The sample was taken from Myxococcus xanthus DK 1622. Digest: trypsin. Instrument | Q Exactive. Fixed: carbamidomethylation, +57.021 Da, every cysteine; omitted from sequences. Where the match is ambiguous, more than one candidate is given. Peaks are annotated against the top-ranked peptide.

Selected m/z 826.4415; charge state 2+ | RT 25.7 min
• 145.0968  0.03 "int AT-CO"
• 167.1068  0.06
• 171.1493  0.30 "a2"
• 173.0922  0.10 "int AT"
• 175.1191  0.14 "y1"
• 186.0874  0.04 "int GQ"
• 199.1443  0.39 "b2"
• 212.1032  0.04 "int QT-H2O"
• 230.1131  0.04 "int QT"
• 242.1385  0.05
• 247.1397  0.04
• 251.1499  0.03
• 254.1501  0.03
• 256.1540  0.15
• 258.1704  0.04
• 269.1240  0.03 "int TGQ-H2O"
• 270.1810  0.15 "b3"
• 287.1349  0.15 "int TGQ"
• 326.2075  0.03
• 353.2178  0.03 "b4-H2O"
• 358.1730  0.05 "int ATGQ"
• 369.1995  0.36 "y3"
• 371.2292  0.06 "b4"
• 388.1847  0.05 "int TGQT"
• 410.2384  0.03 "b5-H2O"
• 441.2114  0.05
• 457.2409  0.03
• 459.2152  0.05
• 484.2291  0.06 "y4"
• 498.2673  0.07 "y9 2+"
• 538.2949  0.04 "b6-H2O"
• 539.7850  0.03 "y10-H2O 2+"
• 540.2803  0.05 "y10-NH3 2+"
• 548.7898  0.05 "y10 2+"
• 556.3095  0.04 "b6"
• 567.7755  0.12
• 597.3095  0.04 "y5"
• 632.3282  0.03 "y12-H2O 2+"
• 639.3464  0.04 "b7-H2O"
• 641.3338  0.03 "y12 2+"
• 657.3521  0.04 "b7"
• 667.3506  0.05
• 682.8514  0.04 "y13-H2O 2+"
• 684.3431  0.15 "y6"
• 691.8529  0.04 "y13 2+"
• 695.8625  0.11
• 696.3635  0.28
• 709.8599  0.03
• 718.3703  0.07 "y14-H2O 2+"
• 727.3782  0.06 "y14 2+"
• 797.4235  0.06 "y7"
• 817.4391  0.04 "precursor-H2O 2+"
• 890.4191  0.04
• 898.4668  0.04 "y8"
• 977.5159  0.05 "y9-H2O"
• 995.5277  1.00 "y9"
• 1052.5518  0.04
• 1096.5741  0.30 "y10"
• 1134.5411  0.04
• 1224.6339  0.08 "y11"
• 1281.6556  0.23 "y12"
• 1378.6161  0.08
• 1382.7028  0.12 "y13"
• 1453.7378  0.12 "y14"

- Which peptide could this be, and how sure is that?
  VVATGQTPTLSLDGHR
Assignment confidence: 0.99

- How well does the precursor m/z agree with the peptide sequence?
  The computed m/z is 826.4417; the error is therefore -0.3 ppm.

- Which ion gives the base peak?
  m/z 995.5277 represents y9, namely the last 9 residues (PTLSLDGHR), charge 1+.

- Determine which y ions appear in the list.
  y1, y3, y4, y5, y6, y7, y8, y9, y10, y11, y12, y13 and y14.